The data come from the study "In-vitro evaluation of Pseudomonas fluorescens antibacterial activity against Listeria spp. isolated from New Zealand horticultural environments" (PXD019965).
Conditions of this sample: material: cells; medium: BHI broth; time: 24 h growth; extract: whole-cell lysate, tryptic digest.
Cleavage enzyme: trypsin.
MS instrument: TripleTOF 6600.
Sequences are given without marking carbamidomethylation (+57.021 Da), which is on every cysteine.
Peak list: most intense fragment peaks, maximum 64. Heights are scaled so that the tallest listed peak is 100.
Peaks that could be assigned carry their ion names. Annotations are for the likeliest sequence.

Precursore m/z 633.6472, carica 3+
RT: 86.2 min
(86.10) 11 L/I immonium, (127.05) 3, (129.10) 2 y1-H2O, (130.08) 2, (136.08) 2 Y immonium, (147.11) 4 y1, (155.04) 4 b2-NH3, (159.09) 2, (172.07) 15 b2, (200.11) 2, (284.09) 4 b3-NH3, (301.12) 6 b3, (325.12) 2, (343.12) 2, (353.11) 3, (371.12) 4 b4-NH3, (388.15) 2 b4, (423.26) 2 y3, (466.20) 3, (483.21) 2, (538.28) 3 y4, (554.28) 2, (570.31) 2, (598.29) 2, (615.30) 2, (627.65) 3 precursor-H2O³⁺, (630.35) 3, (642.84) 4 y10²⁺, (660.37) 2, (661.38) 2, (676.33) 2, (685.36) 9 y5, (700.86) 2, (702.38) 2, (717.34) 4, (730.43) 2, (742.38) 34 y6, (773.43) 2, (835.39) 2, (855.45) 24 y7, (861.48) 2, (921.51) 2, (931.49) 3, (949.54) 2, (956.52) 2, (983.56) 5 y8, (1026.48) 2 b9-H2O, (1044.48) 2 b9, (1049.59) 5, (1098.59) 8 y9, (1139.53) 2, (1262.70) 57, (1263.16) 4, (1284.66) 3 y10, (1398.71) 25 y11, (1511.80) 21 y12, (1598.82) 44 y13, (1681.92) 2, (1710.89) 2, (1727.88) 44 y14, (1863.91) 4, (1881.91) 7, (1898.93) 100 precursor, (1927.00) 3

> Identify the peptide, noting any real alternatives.
GNESINWDKLGFDYIK - 0.99

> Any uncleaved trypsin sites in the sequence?
No cut occurred after K9, so the count is 1.

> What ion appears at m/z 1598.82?
For m/z 1598.82, the assignment is y13: the last 13 residues (SINWDKLGFDYIK), charge 1+.

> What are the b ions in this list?
b2, b3, b4 and b9.

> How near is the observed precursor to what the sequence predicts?
The calculated m/z is 633.6476, so the error is -0.7 ppm.